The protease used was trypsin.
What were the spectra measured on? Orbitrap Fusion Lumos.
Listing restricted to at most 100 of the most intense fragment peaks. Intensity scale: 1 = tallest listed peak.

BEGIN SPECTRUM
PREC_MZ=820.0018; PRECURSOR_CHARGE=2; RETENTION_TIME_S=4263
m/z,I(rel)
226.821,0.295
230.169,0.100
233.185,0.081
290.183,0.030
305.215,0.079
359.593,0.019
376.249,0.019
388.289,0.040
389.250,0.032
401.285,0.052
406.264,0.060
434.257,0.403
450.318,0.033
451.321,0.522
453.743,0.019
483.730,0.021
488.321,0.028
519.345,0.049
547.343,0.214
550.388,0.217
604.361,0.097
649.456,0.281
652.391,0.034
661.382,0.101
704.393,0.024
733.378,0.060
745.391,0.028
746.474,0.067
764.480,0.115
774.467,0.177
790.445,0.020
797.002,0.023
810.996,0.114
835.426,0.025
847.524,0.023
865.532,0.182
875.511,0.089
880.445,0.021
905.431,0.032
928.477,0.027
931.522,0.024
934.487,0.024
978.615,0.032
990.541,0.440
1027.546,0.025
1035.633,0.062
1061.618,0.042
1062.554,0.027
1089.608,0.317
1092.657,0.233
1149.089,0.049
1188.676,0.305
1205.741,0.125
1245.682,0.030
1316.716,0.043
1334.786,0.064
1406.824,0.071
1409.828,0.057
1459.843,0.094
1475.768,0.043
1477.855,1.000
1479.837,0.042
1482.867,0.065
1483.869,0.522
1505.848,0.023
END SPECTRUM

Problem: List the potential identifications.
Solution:
1. (+304.21)-EIGGLTDVVK(+304.21), probability 99%

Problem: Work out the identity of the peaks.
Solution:
mz,ion
305.215,tag ion
406.264,a1
434.257,b1
451.321,y1
519.345,a2
547.343,b2
550.388,y2
604.361,b3
649.456,y3
661.382,b4
746.474,y4-H2O
764.480,y4
774.467,b5
810.996,parent-H2O++
847.524,y5-H2O
865.532,y5
875.511,b6
978.615,y6
990.541,b7
1035.633,y7
1061.618,a8
1089.608,b8
1092.657,y8
1188.676,b9
1205.741,y9

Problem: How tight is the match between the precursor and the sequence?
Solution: Error in ppm: +2.5 (calculated m/z 819.9997).